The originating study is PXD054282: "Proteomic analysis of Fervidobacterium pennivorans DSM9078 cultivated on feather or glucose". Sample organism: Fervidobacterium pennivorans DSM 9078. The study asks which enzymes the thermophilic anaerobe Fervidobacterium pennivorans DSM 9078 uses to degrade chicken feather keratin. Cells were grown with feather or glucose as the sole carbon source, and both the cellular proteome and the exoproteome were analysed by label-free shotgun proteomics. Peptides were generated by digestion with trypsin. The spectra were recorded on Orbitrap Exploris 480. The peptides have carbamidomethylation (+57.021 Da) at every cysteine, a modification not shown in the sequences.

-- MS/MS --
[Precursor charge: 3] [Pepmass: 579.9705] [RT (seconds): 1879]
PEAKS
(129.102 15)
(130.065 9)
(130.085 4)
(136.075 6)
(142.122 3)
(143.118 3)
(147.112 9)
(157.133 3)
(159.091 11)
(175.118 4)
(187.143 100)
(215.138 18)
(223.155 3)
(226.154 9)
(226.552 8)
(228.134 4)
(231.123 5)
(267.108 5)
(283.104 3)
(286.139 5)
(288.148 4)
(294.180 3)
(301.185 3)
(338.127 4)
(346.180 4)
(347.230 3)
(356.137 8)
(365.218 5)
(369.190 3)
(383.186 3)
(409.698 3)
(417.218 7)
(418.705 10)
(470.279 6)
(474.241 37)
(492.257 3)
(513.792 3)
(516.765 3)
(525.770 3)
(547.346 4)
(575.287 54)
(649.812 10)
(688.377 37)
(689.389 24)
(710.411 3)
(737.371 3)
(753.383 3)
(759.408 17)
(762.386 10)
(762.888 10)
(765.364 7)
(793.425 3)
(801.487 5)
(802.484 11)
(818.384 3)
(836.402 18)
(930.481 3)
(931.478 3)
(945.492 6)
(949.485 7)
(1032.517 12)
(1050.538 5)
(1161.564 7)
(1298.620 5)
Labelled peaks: 175.118 y1 +R; 346.180 y3 +NG; 417.218 y4 +A; 474.241 y5 +G; 575.287 y6 +T; 288.148 y6++; 688.377 y7 +L; 759.408 y8 +A; 945.492 y9 +W; 1032.517 y10 +S; 516.765 y10++; 1161.564 y11 +E; 1298.620 y12 +H; 649.812 y12++; 762.386 y14++ +PK; 215.138 b2 +TL; 793.425 b7; 1050.538 b9 +WA; 525.770 b9++; 753.383 y14-H2O++; 294.180 b3-H2O; 187.143 a2; 226.154 internal PK; 267.108 internal HE; 492.257 internal PKHE; 765.364 internal PKHESW; 159.091 Imm-W; 762.888 y14++ iso1
Top hit: TLPKHESWALTGANGR (secure)
Modifications: none
Molecular formula: C76H120N24O23
Precursor mass error: -3.5 ppm
Matched intensity: 65%
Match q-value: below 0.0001
Protein: 2-oxoacid:ferredoxin oxidoreductase, alpha subunit (Ferpe_0349, H9UAE7)
Measured neutral mass: 1736.890 Da
Termini: one end was not made by the enzyme
Residues whose order the peaks leave open: T1-L2, P3-K4, N14-G15